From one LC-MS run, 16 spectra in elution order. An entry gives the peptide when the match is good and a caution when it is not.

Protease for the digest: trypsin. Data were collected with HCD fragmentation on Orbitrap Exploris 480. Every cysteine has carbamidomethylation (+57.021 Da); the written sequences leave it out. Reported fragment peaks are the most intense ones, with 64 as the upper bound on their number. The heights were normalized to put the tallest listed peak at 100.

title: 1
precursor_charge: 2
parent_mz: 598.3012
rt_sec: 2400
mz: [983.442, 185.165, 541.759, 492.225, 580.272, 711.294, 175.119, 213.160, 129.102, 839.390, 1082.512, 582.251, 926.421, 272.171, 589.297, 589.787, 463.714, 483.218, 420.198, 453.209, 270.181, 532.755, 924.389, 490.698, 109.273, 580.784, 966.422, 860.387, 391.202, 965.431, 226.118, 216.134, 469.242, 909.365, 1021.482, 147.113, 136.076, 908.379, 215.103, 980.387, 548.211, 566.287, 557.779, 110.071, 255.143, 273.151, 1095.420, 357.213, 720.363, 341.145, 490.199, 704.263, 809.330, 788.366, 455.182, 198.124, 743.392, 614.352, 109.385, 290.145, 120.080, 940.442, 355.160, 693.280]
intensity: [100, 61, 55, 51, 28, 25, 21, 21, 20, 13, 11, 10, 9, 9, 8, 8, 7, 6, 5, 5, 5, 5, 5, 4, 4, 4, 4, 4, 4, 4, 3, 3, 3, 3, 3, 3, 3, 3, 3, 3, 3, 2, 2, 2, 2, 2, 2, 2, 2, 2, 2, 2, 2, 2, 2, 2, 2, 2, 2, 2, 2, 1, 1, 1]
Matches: {"IVGSKEEYDR": "confident"}
Explained intensity: 76%; Cleavages seen: 9 of 9; Measured neutral mass: 1194.588 Da; Order taken from the database: none
Assignments: 175.119 y1 +R, 290.145 y2 +D, 453.209 y3 +Y, 582.251 y4 +E, 711.294 y5 +E, 839.390 y6 +K, 420.198 y6²⁺, 926.421 y7 +S, 463.714 y7²⁺, 983.442 y8 +G, 492.225 y8²⁺, 1082.512 y9 +V, 541.759 y9²⁺, 213.160 b2 +IV, 270.181 b3 +G, 357.213 b4 +S, 614.352 b6 +KE, 743.392 b7 +E, 1021.482 b9 +YD, 693.280 y5-H2O, 965.431 y8-H2O, 966.422 y8-NH3, 483.218 y8-H2O²⁺, 532.755 y9-H2O²⁺, 185.165 a2, 589.297 precursor-H2O²⁺, 589.787 precursor-NH3²⁺, 198.124 internal-SK-H2O, 216.134 internal-SK, 136.076 Y immonium

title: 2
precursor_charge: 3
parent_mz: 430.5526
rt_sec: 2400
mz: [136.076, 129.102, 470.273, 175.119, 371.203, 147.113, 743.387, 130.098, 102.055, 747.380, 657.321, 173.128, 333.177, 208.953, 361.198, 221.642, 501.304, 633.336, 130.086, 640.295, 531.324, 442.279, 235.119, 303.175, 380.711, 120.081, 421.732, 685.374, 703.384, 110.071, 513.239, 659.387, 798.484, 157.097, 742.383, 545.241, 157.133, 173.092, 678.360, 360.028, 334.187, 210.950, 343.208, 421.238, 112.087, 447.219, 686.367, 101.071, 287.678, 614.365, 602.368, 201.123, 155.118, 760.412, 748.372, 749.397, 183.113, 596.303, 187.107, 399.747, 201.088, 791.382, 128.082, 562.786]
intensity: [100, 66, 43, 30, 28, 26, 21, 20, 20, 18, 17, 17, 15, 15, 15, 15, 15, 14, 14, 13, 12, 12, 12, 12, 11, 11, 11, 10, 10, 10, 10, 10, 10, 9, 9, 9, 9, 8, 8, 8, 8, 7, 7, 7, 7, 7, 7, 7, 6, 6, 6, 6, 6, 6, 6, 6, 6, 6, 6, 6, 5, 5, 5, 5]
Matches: {"VRDVYNIN(-nh3)GEK": "unlikely", "VRDVYN(-nh3)INGEK": "unlikely"}
The doubt is over which residue is modified.
Measured neutral mass: 1288.636 Da
Assignments, taking the likeliest candidate: 147.113 y1 +K, 333.177 y3 +GE, 657.321 y6 +NIN(-nh3), 371.203 b3 +VRD, 470.273 b4 +V, 633.336 b5 +Y, 747.380 b6 +N, 129.102 y1-H2O, 130.086 y1-NH3, 640.295 y6-NH3, 120.081 b2-NH3²⁺, 421.732 b7-H2O²⁺, 343.208 a3, 442.279 a4, 102.055 E immonium, 112.087 R-NH3 immonium, 136.076 Y immonium

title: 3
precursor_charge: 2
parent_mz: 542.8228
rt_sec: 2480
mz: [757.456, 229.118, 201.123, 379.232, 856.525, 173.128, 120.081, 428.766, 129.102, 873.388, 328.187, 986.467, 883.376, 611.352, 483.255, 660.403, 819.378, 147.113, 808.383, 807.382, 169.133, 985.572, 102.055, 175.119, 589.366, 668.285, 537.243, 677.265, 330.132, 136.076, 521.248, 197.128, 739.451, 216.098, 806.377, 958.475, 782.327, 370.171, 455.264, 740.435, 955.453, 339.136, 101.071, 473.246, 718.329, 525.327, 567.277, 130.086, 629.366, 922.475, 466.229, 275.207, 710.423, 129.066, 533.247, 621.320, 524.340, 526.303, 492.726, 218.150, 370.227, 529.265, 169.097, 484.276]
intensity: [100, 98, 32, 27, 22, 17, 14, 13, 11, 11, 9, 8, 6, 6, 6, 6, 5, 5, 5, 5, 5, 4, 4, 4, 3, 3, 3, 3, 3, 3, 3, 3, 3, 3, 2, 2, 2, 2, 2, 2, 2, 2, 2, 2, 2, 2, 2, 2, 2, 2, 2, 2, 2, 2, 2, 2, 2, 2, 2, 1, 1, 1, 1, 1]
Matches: {"VEVPASNLKK": "confident"}
Explained intensity: 72%; Cleavages seen: 7 of 9; Measured neutral mass: 1083.631 Da; Order taken from the database: S6-L8
Assignments: 147.113 y1 +K, 275.207 y2 +K, 589.366 y5 +SNL, 660.403 y6 +A, 757.456 y7 +P, 379.232 y7²⁺, 856.525 y8 +V, 428.766 y8²⁺, 985.572 y9 +E, 229.118 b2 +VE, 328.187 b3 +V, 129.102 y1-H2O, 130.086 y1-NH3, 739.451 y7-H2O, 740.435 y7-NH3, 370.227 y7-H2O²⁺, 201.123 a2, 169.097 internal-PA, 169.133 internal-VP-CO, 197.128 internal-VP, 370.171 internal-PASN, 483.255 internal-PASNL, 611.352 internal-PASNLK, 102.055 E immonium

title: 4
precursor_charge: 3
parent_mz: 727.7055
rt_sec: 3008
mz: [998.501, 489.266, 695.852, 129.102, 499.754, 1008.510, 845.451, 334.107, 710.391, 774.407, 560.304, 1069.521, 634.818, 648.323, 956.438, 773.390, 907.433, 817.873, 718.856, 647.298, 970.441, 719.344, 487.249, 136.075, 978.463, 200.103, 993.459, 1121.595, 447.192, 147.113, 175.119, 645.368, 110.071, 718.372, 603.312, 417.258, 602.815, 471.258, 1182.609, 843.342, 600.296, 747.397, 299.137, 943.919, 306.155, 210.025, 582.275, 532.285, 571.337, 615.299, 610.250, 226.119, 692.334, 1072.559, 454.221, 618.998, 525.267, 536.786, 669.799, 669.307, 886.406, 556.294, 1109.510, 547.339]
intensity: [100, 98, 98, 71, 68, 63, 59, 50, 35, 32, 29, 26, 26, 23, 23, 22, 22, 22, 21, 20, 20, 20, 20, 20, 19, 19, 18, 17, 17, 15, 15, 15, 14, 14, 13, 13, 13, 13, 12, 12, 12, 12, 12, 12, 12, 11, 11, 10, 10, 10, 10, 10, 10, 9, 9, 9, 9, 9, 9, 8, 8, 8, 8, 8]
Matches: {"YYKDGSEILIPQSDGKNPR at M+1": "probable"}
Explained intensity: 29%; Cleavages seen: 6 of 18; Species: Bacteroides intestinalis; Measured neutral mass: 2180.095 Da (M+1 peak); Order taken from the database: Y1-I8, P11-Q12, S13-D14, G15-P18
Assignments: 175.119 y1 +R, 571.337 y5, 773.390 y7 +SD, 998.501 y9 +PQ, 499.754 y9²⁺, 556.294 y10²⁺ +I, 956.438 b8, 1069.521 b9 +L, 1182.609 b10 +I, 610.250 b5-NH3, 695.852 b12-NH3²⁺, 299.137 a2, 136.075 Y immonium

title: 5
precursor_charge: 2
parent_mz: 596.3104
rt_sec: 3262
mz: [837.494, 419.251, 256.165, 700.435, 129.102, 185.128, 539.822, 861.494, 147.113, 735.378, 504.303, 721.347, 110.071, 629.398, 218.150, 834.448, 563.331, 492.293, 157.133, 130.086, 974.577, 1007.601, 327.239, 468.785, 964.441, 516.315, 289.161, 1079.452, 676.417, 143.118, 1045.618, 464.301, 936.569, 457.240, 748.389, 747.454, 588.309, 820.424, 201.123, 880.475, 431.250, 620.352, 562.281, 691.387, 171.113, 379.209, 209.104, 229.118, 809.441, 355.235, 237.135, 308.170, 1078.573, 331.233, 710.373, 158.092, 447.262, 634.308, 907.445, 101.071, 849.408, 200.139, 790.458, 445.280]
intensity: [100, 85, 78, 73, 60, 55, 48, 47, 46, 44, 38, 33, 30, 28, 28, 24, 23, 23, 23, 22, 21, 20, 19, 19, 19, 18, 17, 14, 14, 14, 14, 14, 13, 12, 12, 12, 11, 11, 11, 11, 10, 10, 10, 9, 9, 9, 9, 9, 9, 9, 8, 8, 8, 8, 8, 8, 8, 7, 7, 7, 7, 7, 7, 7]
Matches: {"NDKVFALDNR": "likely"}
Measured neutral mass: 1190.606 Da
Assignments: 289.161 y2 +NR, 588.309 y5 +ALD, 735.378 y6 +F, 834.448 y7 +V, 457.240 b4, 158.092 y1-NH3

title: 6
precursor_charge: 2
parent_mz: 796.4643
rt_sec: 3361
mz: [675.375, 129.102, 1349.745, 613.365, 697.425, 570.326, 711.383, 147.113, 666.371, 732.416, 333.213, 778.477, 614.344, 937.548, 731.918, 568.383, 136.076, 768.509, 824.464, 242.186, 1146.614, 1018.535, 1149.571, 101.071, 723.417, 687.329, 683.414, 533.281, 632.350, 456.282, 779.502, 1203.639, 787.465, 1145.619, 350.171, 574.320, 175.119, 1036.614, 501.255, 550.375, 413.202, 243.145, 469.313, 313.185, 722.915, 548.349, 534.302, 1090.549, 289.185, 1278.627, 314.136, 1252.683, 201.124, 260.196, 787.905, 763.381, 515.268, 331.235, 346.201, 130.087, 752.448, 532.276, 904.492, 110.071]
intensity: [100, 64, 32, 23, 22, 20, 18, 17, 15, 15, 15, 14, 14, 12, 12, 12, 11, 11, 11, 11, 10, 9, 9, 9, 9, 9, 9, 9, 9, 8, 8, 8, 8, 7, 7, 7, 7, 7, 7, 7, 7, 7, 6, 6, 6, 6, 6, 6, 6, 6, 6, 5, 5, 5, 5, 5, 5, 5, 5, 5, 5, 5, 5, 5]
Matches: {"KLPSEVLLHNEAIK at M+1": "confident"}
Explained intensity: 50%; Cleavages seen: 11 of 13; Measured neutral mass: 1590.914 Da (M+1 peak); Order taken from the database: S4-E5, N10-E11
Assignments: 147.113 y1 +K, 260.196 y2 +I, 331.235 y3 +A, 574.320 y5 +NE, 711.383 y6 +H, 824.464 y7 +L, 937.548 y8 +L, 1036.614 y9 +V, 1252.683 y11 +SE, 1349.745 y12 +P, 675.375 y12²⁺, 731.918 y13²⁺ +L, 242.186 b2 +KL, 666.371 b12²⁺, 722.915 b13²⁺ +I, 129.102 y1-H2O, 130.087 y1-NH3, 314.136 internal-PSE, 413.202 internal-PSEV, 110.071 H immonium, 723.417 b13²⁺ 13C, 732.416 y13²⁺ 13C

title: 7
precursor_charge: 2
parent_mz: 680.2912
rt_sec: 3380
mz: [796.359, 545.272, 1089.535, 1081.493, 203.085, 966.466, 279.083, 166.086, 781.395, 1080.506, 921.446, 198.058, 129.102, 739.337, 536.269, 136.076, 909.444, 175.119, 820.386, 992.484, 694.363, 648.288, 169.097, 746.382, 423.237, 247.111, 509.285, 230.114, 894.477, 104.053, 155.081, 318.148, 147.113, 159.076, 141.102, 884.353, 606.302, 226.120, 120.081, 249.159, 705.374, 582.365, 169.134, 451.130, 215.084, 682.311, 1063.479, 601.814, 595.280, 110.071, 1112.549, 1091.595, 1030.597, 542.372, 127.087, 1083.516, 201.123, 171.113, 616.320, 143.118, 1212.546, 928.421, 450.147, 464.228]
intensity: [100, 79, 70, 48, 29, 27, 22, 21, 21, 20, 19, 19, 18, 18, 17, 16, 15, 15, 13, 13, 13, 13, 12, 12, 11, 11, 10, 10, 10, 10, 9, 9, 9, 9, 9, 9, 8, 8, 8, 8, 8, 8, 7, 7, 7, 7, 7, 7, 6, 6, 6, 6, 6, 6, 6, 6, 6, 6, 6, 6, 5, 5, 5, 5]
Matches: {"MM(ox)N(deam)GIGGSGDFTR": "possible", "M(ox)MN(deam)GIGGSGDFTR": "possible", "M(ox)MNGIGGSGDFTR at M+1": "unlikely"}
Measured neutral mass: 1358.568 Da
Assignments, taking the likeliest candidate: 175.119 y1 +R, 423.237 y3 +FT, 595.280 y5 +GD, 682.311 y6 +S, 739.337 y7 +G, 796.359 y8 +G, 909.444 y9 +I, 966.466 y10 +G, 1081.493 y11 +N(deam), 279.083 b2 +MM(ox), 451.130 b4 +N(deam)G, 1063.479 y11-H2O, 215.084 b2-CH4SO, 648.288 precursor-CH4SO²⁺, 104.053 M immonium, 120.081 F immonium

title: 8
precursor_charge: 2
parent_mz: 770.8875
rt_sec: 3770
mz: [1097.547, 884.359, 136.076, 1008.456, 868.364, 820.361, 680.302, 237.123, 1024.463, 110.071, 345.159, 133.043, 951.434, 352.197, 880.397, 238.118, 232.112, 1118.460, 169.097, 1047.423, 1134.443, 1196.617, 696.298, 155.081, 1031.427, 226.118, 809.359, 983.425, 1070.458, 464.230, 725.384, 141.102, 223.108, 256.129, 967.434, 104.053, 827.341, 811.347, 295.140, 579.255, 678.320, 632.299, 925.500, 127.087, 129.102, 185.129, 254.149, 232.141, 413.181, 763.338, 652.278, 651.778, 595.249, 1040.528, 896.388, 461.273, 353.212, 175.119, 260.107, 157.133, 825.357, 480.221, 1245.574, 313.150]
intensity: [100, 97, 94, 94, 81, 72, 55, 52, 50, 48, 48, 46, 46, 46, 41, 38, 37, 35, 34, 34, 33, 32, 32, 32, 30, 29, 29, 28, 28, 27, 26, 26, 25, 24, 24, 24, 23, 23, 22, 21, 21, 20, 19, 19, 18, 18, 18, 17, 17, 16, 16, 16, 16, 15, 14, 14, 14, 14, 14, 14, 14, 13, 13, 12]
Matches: {"IACVGN(deam)SITYGSGIK": "confident"}
Explained intensity: 22%; Cleavages seen: 7 of 14; Measured neutral mass: 1539.760 Da; Order taken from the database: I1-A2, S7-I8, T9-Y10, G11-K15
Assignments: 461.273 y5, 725.384 y7 +TY, 925.500 y9 +SI, 1040.528 y10 +N(deam), 1097.547 y11 +G, 1196.617 y12 +V, 185.129 b2 +IA, 345.159 b3 +C, 129.102 y1-H2O, 157.133 a2, 133.043 C(cam) immonium, 136.076 Y immonium

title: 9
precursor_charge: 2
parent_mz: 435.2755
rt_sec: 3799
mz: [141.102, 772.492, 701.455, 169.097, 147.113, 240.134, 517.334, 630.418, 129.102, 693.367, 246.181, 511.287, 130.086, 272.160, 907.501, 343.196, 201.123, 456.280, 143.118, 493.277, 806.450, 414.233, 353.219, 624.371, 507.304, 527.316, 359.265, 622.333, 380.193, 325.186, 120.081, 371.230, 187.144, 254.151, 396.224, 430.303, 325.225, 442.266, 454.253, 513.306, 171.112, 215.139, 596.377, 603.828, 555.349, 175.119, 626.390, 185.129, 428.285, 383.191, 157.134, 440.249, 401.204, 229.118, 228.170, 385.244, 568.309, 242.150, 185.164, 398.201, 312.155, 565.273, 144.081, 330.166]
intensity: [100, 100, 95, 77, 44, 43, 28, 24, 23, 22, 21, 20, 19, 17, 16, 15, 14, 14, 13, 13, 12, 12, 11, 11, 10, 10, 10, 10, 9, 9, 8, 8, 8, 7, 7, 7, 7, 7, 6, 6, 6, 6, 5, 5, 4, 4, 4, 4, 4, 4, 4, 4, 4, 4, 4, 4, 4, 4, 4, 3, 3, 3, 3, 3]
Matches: {"PAAISALVK": "confident"}
Explained intensity: 75%; Cleavages seen: 8 of 8; Measured neutral mass: 868.536 Da; Order taken from the database: none
Assignments: 147.113 y1 +K, 246.181 y2 +V, 359.265 y3 +L, 430.303 y4 +A, 517.334 y5 +S, 630.418 y6 +I, 701.455 y7 +A, 772.492 y8 +A, 169.097 b2 +PA, 240.134 b3 +A, 353.219 b4 +I, 440.249 b5 +S, 511.287 b6 +A, 624.371 b7 +L, 129.102 y1-H2O, 130.086 y1-NH3, 228.170 y2-H2O, 493.277 b6-H2O, 141.102 a2, 325.225 a4, 596.377 a7, 157.134 internal-AI-CO, 185.129 internal-AI, 201.123 internal-IS, 254.151 internal-AIS-H2O, 272.160 internal-AIS, 343.196 internal-AAIS, 371.230 internal-SALV, 385.244 internal-ISAL

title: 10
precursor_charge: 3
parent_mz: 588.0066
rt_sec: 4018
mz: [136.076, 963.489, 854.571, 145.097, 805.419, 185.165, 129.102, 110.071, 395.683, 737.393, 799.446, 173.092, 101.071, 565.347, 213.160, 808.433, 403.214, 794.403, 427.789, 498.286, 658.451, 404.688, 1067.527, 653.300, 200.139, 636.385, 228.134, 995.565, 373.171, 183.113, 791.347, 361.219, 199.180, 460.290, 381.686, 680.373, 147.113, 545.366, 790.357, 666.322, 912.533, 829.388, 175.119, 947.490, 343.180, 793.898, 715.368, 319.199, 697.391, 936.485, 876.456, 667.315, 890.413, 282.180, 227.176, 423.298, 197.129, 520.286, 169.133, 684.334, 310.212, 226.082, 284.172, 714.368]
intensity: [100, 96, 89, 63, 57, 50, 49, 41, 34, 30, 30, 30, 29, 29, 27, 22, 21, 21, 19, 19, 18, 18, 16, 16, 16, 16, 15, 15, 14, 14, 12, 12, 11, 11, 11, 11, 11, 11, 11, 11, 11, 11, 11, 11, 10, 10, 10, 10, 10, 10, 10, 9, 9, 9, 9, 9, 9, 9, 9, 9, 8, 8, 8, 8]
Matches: {"QNTNVNHVPVILLTAK at M+1": "probable"}
Explained intensity: 33%; Cleavages seen: 6 of 15; Measured neutral mass: 1760.998 Da (M+1 peak); Order taken from the database: Q1-H7, P9-V10, T14-A15
Assignments: 147.113 y1 +K, 319.199 y3 +TA, 545.366 y5 +LL, 658.451 y6 +I, 854.571 y8 +PV, 427.789 y8²⁺, 404.688 b7²⁺, 129.102 y1-H2O, 200.139 y2-H2O, 226.082 b2-NH3, 653.300 b6-H2O, 790.357 b7-H2O, 791.347 b7-NH3, 395.683 b7-H2O²⁺, 890.413 b8-NH3, 799.446 b15-NH3²⁺, 101.071 a1, 310.212 internal-PVI, 423.298 internal-PVIL, 110.071 H immonium

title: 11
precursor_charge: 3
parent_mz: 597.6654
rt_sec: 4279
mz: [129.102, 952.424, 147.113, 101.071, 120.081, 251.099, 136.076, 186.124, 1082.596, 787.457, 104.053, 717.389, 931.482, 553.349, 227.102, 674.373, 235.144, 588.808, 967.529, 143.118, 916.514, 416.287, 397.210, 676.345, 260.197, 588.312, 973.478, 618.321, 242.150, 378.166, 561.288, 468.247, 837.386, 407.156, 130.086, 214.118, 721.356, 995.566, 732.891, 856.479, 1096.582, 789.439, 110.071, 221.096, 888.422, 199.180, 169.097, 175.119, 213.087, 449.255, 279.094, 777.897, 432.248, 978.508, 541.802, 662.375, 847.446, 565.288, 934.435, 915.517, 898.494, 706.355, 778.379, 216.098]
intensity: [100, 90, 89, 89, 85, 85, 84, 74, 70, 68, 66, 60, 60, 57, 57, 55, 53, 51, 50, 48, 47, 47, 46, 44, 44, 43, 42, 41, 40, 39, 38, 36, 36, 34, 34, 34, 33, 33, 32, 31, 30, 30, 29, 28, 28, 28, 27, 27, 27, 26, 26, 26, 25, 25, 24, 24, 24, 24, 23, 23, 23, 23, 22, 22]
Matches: not identified
Measured neutral mass: 1789.974 Da

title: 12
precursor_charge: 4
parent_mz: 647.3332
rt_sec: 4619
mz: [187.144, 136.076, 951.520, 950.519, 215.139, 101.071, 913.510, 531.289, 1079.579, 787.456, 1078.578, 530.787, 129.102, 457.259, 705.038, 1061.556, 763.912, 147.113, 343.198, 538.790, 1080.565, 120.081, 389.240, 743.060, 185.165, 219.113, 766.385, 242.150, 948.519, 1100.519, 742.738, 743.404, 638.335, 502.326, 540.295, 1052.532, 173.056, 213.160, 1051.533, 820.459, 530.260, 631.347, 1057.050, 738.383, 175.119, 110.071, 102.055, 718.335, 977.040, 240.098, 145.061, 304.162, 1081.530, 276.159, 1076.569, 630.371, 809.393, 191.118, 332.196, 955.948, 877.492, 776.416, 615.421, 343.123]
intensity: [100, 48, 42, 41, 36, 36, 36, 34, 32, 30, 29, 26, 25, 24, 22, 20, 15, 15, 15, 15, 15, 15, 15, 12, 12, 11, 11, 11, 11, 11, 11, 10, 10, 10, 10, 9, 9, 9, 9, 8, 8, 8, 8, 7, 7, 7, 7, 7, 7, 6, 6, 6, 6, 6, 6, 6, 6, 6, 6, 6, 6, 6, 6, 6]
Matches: {"N(deam)GSTICAELLGLKKPEGVSTPEER": "probable"}
Explained intensity: 14%; Cleavages seen: 12 of 23; Measured neutral mass: 2585.304 Da; Order taken from the database: N1-G2, A7-L9, G11-K14, P15-V18, S19-T20, P21-E22
Assignments: 175.119 y1 +R, 304.162 y2 +E, 530.260 y4 +PE, 718.335 y6 +ST, 1100.519 y10, 763.912 y14²⁺, 820.459 y15²⁺ +L, 977.040 y18²⁺ +AEL, 1057.050 y19²⁺ +C, 705.038 y19³⁺, 742.738 y20³⁺ +I, 776.416 y21³⁺ +T, 173.056 b2 +N(deam)G, 343.123 b4-H2O, 145.061 a2, 102.055 E immonium

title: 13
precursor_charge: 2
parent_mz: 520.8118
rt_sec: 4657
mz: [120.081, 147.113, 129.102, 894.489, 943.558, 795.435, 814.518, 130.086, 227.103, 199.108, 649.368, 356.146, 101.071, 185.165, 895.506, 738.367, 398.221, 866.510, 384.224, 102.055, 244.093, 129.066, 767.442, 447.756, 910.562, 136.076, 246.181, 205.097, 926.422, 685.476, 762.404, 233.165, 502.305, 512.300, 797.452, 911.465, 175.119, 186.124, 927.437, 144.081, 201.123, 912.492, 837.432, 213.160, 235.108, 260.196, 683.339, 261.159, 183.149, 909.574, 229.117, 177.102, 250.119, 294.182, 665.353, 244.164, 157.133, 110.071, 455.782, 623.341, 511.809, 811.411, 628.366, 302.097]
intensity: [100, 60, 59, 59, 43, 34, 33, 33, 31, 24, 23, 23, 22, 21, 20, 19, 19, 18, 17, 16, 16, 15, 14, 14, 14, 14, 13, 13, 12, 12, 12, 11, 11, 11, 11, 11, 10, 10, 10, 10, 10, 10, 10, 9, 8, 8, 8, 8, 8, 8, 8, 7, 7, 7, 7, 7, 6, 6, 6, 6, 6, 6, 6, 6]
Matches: {"PEELRGIVK": "confident"}
Explained intensity: 40%; Cleavages seen: 5 of 8; Species: Bacteroides intestinalis; Measured neutral mass: 1039.609 Da; Order taken from the database: L4-I7
Assignments: 147.113 y1 +K, 246.181 y2 +V, 685.476 y6, 814.518 y7 +E, 943.558 y8 +E, 227.103 b2 +PE, 356.146 b3 +E, 795.435 b7, 398.221 b7²⁺, 447.756 b8²⁺ +V, 129.102 y1-H2O, 130.086 y1-NH3, 199.108 a2, 767.442 a7, 512.300 precursor-NH3²⁺, 102.055 E immonium

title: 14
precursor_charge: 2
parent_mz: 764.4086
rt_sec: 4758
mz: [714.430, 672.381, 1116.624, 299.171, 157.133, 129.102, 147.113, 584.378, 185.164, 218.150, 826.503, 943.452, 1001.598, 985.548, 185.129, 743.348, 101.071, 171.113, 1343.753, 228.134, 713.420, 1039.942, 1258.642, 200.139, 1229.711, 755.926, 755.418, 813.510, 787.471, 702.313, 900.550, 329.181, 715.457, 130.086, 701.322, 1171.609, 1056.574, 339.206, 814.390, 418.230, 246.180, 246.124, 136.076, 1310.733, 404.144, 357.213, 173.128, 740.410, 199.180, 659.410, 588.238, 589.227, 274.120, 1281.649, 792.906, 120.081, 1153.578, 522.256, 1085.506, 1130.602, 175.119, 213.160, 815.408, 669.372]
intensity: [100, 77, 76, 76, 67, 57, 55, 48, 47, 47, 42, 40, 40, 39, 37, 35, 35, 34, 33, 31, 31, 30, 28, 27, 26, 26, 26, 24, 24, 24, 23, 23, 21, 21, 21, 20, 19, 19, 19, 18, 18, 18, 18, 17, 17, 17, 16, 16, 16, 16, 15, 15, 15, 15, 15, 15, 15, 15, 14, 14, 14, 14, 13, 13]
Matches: {"QYEAN(-nh3)IIEPLQVK": "possible"}
Measured neutral mass: 1526.803 Da
Assignments: 147.113 y1 +K, 246.180 y2 +V, 584.378 y5 +PLQ, 713.420 y6 +E, 357.213 y6²⁺, 826.503 y7 +I, 589.227 b5, 702.313 b6 +I, 129.102 y1-H2O, 130.086 y1-NH3, 274.120 b2-H2O, 404.144 b3-NH3, 101.071 a1, 136.076 Y immonium

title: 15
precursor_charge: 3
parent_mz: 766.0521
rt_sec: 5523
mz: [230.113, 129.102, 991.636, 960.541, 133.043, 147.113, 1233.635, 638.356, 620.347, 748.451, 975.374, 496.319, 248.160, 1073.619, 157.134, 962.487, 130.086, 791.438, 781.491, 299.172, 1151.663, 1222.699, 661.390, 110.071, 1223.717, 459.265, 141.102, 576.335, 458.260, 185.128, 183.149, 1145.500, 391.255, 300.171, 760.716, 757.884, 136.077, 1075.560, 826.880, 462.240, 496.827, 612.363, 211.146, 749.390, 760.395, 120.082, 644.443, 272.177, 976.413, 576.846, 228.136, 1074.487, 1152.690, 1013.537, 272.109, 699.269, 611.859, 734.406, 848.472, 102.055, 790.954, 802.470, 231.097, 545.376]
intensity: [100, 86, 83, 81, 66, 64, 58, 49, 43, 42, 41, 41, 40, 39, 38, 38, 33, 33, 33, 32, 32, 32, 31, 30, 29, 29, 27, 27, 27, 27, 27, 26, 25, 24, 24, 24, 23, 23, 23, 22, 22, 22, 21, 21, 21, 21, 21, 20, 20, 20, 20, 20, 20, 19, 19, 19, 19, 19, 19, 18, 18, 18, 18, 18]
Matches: {"CKGCN(-nh3)LCVVACPLHVIALTK": "unlikely"}
Measured neutral mass: 2295.134 Da
Assignments: 147.113 y1 +K, 248.160 y2 +T, 545.376 y5 +IAL, 644.443 y6 +V, 781.491 y7 +H, 391.255 y7²⁺, 991.636 y9 +PL, 496.319 y9²⁺, 1151.663 y10 +C, 576.335 y10²⁺, 1222.699 y11 +A, 611.859 y11²⁺, 661.390 y12²⁺ +V, 975.374 b8, 1145.500 b10 +VA, 129.102 y1-H2O, 130.086 y1-NH3, 272.109 b2-NH3, 699.269 b6-NH3, 133.043 a1, 110.071 H immonium, 612.363 y11²⁺ 13C

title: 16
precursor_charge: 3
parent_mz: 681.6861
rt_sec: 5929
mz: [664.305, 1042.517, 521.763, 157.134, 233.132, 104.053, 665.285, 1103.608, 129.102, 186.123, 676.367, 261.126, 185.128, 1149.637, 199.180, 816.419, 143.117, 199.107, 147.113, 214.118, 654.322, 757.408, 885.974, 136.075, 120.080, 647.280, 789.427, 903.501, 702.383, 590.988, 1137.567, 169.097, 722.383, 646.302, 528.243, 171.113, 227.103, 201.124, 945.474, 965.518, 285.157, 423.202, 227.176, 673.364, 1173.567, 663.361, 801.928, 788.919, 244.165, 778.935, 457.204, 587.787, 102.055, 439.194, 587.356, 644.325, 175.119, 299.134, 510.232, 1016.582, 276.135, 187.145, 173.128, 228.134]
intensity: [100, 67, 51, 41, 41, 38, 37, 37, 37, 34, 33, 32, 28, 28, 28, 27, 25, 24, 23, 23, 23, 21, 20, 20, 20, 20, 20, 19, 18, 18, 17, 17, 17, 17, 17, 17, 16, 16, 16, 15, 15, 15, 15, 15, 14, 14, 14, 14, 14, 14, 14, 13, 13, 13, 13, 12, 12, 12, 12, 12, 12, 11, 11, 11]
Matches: {"AIIDSSLGIMPENN(deam)GEIIR": "confident"}
Explained intensity: 25%; Cleavages seen: 9 of 18; Species: Bacteroides intestinalis; Measured neutral mass: 2042.036 Da; Order taken from the database: A1-I2, I3-G8, G15-I18
Assignments: 175.119 y1 +R, 587.356 y5, 702.383 y6 +N(deam), 816.419 y7 +N, 945.474 y8 +E, 1042.517 y9 +P, 521.763 y9²⁺, 1173.567 y10 +M, 185.128 b2 +AI, 757.408 b8, 157.134 a2, 102.055 E immonium, 104.053 M immonium